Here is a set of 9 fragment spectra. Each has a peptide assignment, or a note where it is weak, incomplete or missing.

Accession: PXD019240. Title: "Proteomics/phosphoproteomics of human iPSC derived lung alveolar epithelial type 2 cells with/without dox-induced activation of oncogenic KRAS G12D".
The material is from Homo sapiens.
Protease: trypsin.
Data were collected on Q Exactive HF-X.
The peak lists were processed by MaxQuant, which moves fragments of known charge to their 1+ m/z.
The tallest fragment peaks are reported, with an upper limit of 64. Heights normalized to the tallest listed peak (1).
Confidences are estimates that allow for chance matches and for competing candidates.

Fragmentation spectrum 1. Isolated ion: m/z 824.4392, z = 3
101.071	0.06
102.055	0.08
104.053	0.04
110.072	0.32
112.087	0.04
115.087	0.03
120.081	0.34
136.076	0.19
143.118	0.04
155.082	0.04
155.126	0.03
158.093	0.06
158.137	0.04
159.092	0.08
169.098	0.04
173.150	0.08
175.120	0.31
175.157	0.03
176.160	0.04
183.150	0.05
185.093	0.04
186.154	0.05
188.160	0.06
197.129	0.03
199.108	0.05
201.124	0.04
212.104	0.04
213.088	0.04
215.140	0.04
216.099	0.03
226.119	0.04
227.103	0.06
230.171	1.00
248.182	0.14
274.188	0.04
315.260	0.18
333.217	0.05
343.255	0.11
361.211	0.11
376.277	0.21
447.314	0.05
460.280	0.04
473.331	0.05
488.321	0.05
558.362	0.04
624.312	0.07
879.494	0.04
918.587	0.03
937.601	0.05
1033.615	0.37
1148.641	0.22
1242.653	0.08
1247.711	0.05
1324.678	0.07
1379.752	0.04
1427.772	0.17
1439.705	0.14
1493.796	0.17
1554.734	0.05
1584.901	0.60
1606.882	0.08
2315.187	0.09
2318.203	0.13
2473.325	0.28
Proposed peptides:
#1 (tmt)-MVTK(tmt)N(deam)DVMNLLESAGFSR | 0.90
Fragment annotation:
230.171	tag ion
1033.615	b5
120.081	immonium F
175.120	y1
1148.641	b6
361.211	b1
102.055	immonium E
624.312	y6
158.093	y1-NH3
333.217	a1
1247.711	b7
112.087	immonium R-NH3
460.280	b2
104.053	immonium M
216.099	SAG internal
918.587	b4

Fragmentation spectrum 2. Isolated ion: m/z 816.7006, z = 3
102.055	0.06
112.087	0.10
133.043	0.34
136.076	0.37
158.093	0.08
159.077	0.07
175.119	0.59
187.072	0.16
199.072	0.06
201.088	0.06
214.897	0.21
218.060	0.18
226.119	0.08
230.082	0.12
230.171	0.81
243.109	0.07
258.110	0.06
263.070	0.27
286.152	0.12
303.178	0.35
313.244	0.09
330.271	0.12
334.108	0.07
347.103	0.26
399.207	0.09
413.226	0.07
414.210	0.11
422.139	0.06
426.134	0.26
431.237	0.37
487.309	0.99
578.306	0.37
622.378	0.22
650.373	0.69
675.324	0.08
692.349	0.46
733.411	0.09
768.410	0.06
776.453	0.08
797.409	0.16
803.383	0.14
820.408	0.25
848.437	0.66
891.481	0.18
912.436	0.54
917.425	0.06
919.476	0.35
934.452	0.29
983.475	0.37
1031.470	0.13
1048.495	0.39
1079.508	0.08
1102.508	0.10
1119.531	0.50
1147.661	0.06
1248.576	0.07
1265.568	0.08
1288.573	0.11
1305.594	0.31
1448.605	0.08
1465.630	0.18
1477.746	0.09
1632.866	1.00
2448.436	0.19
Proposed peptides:
#1 K(tmt)EYM(ox)DAC(cam)GEANNQNFQQR | 0.70
#2 (tmt)-KEYM(ox)DAC(cam)GEANNQNFQQR | 0.30
The fragments leave the site open.
Fragment annotation for the first candidate:
487.309	b2
230.171	tag ion
650.373	b3
848.437	b5-CH4SO
175.119	y1
912.436	b5
1119.531	y9
692.349	y5
1048.495	y8
136.076	immonium Y
431.237	y3
983.475	b6
578.306	y4
919.476	b6-CH4SO
303.178	y2
133.043	immonium C(cam)
1305.594	y11
934.452	y7
263.070	M(ox)D internal
347.103	DAC(cam) internal
426.134	YM(ox)D internal
820.408	y6
622.378	a3
1465.630	y12
218.060	C(cam)G internal
797.409	b4
187.072	DA internal
803.383	y6-NH3
1031.470	y8-NH3
286.152	y2-NH3
330.271	a1
414.210	y3-NH3
1288.573	y11-NH3
1102.508	y9-NH3
112.087	immonium R-NH3
733.411	b4-CH4SO
399.207	b4++
675.324	y5-NH3
158.093	y1-NH3
1265.568	b9-CH4SO
1448.605	y12-NH3
1079.508	b7-CH4SO
159.077	DA-CO internal
1248.576	y10
243.109	NQ internal
334.108	M(ox)DA internal
413.226	y3-H2O
917.425	y7-NH3
201.088	EA internal
102.055	immonium E
258.110	GEA internal

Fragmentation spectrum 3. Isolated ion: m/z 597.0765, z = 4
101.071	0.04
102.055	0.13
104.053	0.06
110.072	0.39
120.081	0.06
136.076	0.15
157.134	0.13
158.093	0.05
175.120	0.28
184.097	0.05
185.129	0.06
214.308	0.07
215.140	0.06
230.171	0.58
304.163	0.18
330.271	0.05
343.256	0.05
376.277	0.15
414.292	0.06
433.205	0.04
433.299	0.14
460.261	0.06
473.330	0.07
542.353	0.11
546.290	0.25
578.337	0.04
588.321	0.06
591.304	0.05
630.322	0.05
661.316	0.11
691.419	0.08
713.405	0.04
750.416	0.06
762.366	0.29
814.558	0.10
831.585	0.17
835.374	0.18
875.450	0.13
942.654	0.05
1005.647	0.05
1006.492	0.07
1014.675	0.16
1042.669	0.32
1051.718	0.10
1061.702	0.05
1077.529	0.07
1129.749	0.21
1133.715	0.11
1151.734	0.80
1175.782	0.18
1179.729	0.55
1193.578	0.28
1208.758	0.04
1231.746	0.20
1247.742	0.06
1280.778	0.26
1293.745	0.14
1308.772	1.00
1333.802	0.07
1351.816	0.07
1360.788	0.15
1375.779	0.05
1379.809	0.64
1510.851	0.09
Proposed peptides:
#1 (tmt)-LK(tmt)NK(succ)HEAMITDLEER | 0.90
Fragment annotation:
1308.772	b6
1151.734	a5
1379.809	b7
230.171	tag ion
1179.729	b5
110.072	immonium H
1042.669	b4
762.366	y6
175.120	y1
1280.778	a6
546.290	y4
304.163	y2
1014.675	a4
102.055	immonium E
875.450	y7
661.316	y5
814.558	b3
1510.851	b8
1006.492	y8
1351.816	a7
1077.529	y9
104.053	immonium M
215.140	IT internal
343.256	b1
158.093	y1-NH3
433.205	y3

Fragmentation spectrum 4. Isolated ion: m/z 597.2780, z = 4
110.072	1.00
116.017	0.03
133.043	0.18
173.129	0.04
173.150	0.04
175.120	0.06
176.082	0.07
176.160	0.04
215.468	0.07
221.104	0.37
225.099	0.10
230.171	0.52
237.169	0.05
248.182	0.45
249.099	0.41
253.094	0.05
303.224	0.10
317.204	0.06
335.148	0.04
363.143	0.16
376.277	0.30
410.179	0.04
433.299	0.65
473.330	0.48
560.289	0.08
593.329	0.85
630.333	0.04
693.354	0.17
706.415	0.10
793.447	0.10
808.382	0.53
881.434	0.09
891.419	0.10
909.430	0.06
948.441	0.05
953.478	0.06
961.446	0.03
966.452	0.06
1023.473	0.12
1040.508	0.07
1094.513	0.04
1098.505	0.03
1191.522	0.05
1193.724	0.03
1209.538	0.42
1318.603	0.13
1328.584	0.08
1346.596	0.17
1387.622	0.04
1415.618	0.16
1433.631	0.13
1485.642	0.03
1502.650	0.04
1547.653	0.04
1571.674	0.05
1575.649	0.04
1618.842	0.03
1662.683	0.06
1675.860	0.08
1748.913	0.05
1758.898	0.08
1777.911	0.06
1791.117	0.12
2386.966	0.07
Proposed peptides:
#1 (tmt)-Q(-nh3)HNTDTGGADHSC(cam)SIC(cam)GK(tmt) | 0.40
#2 (tmt)-QHN(-nh3)TDTGGADHSC(cam)SIC(cam)GK(tmt) | 0.35
The fragments leave the site open.
Fragment annotation for the first candidate:
110.072	immonium H
593.329	y3
433.299	y2
808.382	b5
230.171	tag ion
1209.538	b10
376.277	y1
133.043	immonium C(cam)
1346.596	b11
693.354	b4
1415.618	b12-H2O
1318.603	a11
1433.631	b12
1023.473	b8
793.447	y5
225.099	HS internal
706.415	y4
891.419	b6-H2O
881.434	a6
1328.584	b11-H2O
1040.508	y7
966.452	b7
953.478	y6
909.430	b6
1662.683	b14-H2O
948.441	b7-H2O
1191.522	b10-H2O
253.094	DH internal
1575.649	b13-H2O
1094.513	b9

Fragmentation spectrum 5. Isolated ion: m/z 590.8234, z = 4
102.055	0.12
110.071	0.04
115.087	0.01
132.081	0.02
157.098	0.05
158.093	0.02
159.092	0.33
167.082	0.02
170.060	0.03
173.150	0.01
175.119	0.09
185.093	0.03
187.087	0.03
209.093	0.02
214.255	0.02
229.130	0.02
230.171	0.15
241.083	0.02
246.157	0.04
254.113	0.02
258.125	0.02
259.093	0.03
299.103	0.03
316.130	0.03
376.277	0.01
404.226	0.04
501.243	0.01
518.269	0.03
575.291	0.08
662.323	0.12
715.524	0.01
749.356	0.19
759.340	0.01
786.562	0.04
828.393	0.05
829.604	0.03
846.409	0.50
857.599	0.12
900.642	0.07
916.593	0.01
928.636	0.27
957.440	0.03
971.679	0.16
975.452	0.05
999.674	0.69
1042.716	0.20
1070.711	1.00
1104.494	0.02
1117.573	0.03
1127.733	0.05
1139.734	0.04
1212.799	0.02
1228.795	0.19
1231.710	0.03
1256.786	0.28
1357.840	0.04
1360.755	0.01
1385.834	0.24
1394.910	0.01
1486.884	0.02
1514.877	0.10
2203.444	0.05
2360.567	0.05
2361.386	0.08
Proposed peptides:
#1 K(tmt)K(tmt)AAAAAWEEPSSGNGTAR | 0.98
Fragment annotation:
1070.711	b7
999.674	b6
846.409	y9
159.092	immonium W
1256.786	b8
928.636	b5
1385.834	b9
1042.716	a7
749.356	y8
1228.795	a8
971.679	a6
230.171	tag ion
662.323	y7
857.599	b4
102.055	immonium E
1514.877	b10
175.119	y1
575.291	y6
900.642	a5
828.393	y9-H2O
157.098	PS-CO internal
975.452	y10
1357.840	a9
786.562	b3
246.157	y2
404.226	y4
185.093	PS internal
518.269	y5
259.093	EE internal
957.440	y10-H2O
829.604	a4
316.130	WE internal
241.083	EE-H2O internal
1104.494	y11
258.125	AW internal
1486.884	a10
167.082	PS-H2O internal
158.093	y1-NH3
229.130	y2-NH3
715.524	b2
501.243	y5-NH3

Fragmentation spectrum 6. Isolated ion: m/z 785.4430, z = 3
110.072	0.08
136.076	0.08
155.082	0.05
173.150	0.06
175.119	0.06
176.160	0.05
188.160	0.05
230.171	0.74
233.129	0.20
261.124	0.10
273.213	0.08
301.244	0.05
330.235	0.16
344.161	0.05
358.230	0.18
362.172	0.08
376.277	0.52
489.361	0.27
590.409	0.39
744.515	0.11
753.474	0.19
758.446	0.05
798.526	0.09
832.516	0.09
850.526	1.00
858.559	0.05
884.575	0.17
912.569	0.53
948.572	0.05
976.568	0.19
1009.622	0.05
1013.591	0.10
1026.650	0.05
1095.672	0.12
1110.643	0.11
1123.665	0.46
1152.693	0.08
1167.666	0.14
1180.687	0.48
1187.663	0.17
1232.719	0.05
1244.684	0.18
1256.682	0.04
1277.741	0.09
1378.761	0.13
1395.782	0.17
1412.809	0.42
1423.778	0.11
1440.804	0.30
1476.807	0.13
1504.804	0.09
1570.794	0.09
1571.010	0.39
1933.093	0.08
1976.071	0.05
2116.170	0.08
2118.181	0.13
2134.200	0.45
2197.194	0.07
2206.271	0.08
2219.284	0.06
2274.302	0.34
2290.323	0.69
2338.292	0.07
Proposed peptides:
#1 (tmt)-QM(ox)K(tmt)NPNGPYPYTLK(tmt) | 0.99
Fragment annotation:
850.526	y5
230.171	tag ion
912.569	b4-CH4SO
376.277	y1
1180.687	b7-CH4SO
1123.665	b6-CH4SO
590.409	y3
1440.804	b9-CH4SO
489.361	y2
753.474	y4
976.568	b4
1244.684	b7
358.230	b1
1187.663	b6
330.235	a1
1167.666	y8
1476.807	a9
1378.761	y10
1110.643	y7
1013.591	y6
798.526	b3-CH4SO
832.516	y5-H2O
1277.741	b8-CH4SO
1504.804	b9
362.172	PYT internal
1933.093	y13-CH4SO
136.076	immonium Y
344.161	PYT-H2O internal
948.572	a4
1009.622	b5-CH4SO

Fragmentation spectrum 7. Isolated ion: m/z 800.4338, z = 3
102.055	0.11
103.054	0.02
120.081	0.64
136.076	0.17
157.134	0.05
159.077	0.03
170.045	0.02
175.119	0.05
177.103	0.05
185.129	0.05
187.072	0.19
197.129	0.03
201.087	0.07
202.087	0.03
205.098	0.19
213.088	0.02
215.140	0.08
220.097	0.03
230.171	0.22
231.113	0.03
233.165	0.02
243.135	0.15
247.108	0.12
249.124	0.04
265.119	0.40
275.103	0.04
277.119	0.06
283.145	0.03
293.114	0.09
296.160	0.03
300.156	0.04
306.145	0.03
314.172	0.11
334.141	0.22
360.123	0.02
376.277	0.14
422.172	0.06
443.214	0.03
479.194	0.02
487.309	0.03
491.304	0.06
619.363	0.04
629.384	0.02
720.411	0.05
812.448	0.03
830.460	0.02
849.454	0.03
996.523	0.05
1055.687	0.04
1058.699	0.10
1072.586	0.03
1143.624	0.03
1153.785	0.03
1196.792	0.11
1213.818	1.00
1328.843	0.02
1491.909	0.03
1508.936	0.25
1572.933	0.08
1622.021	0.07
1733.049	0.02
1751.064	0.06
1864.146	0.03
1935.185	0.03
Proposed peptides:
#1 EK(tmt)AANSLEAFIFETQDK(tmt) | 0.99
Fragment annotation:
120.081	immonium F
230.171	tag ion
376.277	y1
314.172	LEA internal
102.055	a1
491.304	y2
996.523	y6
720.411	y4
619.363	y3
1143.624	b9
1072.586	b8
812.448	b6-H2O
849.454	y5
487.309	b2
296.160	LEA-H2O internal
629.384	b4
830.460	b6

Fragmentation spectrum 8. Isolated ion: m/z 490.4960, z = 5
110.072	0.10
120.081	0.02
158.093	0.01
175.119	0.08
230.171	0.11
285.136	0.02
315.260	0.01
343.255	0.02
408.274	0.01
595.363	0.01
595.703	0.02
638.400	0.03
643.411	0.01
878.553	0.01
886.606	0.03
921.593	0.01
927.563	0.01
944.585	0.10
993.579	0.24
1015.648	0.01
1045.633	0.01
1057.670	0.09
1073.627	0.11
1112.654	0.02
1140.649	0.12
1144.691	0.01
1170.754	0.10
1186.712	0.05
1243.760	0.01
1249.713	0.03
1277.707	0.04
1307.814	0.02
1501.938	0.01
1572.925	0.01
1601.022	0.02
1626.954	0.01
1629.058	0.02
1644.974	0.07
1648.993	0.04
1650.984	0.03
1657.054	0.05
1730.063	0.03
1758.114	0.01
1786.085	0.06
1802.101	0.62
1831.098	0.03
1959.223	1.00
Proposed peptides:
#1 (tmt)-AYGK(tmt)DFHLIQANK(tmt)VR via the M+1 peak | 0.99
Fragment annotation:
993.579	b5
1140.649	b6
230.171	tag ion
110.072	immonium H
1170.754	y8
944.585	y6
1057.670	y7
175.119	y1
1277.707	b7
1249.713	a7
1112.654	a6
120.081	immonium F
1307.814	y9
158.093	y1-NH3
927.563	y6-NH3
878.553	b4

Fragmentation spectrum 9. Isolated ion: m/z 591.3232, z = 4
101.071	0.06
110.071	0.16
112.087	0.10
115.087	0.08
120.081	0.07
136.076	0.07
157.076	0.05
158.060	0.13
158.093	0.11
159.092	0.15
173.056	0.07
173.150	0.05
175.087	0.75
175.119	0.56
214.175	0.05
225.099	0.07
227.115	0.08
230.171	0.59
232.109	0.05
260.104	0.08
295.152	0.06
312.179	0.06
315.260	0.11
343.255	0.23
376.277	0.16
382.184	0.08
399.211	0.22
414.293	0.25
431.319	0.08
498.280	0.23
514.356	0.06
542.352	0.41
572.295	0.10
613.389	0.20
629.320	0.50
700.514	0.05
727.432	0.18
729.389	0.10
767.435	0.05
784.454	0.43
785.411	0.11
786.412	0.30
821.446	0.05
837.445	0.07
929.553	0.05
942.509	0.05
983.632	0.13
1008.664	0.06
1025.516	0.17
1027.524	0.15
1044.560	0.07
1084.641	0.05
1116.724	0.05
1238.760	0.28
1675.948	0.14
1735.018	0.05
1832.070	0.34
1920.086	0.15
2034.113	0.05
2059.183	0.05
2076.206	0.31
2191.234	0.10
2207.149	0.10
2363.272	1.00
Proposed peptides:
#1 GDDSRPGPWRPLVK(tmt)PGGWR | 0.90
Fragment annotation:
230.171	tag ion
175.119	y1
1832.070	y14
1238.760	y9
159.092	immonium W
158.093	y1-NH3
572.295	y5
112.087	immonium R-NH3
173.056	b2
1735.018	y13
929.553	y6